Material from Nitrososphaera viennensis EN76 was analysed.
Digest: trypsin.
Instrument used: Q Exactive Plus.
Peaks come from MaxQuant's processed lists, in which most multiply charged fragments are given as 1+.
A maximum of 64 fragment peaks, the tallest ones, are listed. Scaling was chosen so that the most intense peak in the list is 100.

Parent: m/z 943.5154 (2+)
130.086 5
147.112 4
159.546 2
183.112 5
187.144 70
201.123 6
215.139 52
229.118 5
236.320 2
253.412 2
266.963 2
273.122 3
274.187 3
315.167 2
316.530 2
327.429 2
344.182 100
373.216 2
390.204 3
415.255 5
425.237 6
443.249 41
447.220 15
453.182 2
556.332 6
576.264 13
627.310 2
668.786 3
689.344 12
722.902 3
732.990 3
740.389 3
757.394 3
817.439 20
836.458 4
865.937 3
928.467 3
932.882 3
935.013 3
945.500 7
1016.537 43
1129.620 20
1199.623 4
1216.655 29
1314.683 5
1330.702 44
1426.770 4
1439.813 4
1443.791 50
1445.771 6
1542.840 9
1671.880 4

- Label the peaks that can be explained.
  - 147.112: y1
- 390.204: y3
- 447.220: y4
- 576.264: y5
- 689.344: y6
- 817.439: y7
- 945.500: y8
- 1016.537: y9
- 1129.620: y10
- 1216.655: y11
- 1330.702: y12
- 1443.791: y13
- 1542.840: y14
- 1671.880: y15
- 836.458: y15++
- 215.139: b2
- 344.182: b3
- 443.249: b4
- 556.332: b5
- 1439.813: b13
- 130.086: y1-NH3
- 928.467: y8-NH3
- 1199.623: y11-NH3
- 1426.770: y13-NH3
- 425.237: b4-H2O
- 740.389: b7-NH3
- 187.144: a2
- 415.255: a4
- 935.013: parent-NH3++
- 183.112: internal SI-H2O
- 201.123: internal SI
- 229.118: internal EV
- 315.167: internal LNS

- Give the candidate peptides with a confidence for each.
  TIEVLNSIAQKIEGNEK 0.99

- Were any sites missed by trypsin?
  Missed after K11; count 1.

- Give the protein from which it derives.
  Archaeal thermosome (thsA, A0A060HVX6), residues 139 to 155.

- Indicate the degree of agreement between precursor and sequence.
  Compared with the calculated m/z (943.5151), the error amounts to +0.3 ppm.

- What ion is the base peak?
  The peak at m/z 344.182 is b3: the first 3 residues (TIE), charge 1+.